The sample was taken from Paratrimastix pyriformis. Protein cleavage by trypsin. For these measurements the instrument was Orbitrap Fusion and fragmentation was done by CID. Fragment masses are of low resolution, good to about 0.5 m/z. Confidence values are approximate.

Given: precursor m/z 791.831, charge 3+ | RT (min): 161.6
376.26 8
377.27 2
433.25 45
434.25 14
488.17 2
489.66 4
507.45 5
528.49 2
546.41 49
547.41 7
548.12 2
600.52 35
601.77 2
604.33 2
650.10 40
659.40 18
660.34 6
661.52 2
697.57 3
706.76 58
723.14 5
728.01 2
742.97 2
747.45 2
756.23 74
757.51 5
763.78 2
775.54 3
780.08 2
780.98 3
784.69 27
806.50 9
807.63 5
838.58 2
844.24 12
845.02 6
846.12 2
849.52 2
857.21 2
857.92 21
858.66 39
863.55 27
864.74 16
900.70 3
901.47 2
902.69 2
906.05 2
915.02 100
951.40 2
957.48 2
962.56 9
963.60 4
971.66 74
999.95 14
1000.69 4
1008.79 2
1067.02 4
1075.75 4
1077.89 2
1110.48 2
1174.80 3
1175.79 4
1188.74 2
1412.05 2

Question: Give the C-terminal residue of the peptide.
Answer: The residue is lysine (K).

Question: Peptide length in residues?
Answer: It has 16 residues.

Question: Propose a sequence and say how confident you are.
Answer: (tmt)-TK(tmt)EPVADVLVGFLLGK(tmt) [0.99]

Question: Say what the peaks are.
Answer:
y1	376.26
y2	433.25
y3	546.41
y4	659.40
y5	806.50
y6	863.55
y7	962.56
y8	1075.75
y9	1174.80
b5^2+	507.45
b7^2+	600.52
b8^2+	650.10
b9^2+	706.76
b10^2+	756.23
b11^2+	784.69
b12^2+	857.92
b13^2+	915.02
b15^2+	999.95
b9-H2O^2+	697.57
b11-H2O^2+	775.54
y1 13C	377.27
y2 13C	434.25
y3 13C	547.41
y4 13C	660.34
y5 13C	807.63
y6 13C	864.74
y7 13C	963.60

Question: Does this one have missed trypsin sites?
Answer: 1, namely after K2.

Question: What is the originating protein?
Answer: Histidine ammonia-lyase (PAPYR_117, A0ABQ8UWS1), residues 931 to 946.